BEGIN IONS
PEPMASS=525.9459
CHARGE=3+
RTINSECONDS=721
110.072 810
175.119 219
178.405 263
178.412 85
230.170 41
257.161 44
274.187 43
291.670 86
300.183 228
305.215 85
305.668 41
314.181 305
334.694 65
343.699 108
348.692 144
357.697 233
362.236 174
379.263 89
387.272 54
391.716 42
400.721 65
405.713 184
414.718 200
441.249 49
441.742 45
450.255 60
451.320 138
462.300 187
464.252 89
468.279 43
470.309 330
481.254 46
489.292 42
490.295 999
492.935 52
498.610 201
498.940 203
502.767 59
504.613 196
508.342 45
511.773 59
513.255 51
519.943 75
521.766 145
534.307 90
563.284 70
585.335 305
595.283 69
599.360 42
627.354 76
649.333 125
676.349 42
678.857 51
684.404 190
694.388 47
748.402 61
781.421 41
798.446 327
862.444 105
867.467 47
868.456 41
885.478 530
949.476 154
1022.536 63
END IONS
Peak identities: 110.072: H immonium; 175.119: y(1); 257.161: y(2)-NH3; 274.187: y(2); 305.215: tag ion; 305.668: b(3)-NH3++; 314.181: b(3)++; 348.692: b(4)-H2O++; 357.697: b(4)++; 362.236: b(1); 387.272: y(3); 405.713: b(5)-H2O++; 414.718: b(5)++; 462.300: a(2); 464.252: b(6)++; 470.309: y(4)-CH4SO; 490.295: b(2); 504.613: precursor-CH4SO+++; 513.255: b(7)-NH3++; 519.943: precursor-H2O+++; 521.766: b(7)++; 534.307: y(4); 585.335: y(5)-CH4SO; 595.283: b(8)++; 599.360: a(3); 627.354: b(3); 649.333: y(5); 684.404: y(6)-CH4SO; 748.402: y(6); 798.446: y(7)-CH4SO; 862.444: y(7); 885.478: y(8)-CH4SO; 949.476: y(8); 1022.536: y(9)-CH4SO
Sequence: [TMTpro]-GQHSNVDM[Oxidation]LVR 0.99
PTMs: a TMTpro tag on the N-terminus and oxidation on M8; Intensity explained: 73%; Protein match: 4'-phosphopantetheine phosphatase (PANK4, Q9NVE7); Residues: 245-255; Protein's organism: Homo sapiens; Observed mass: 1574.816 Da; Residues the ladder does not order: none

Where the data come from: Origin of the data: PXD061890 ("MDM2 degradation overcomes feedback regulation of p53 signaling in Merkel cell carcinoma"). Biological source: Homo sapiens. The protein sample was treated with trypsin for digestion. Acquired on Orbitrap Fusion Lumos with HCD.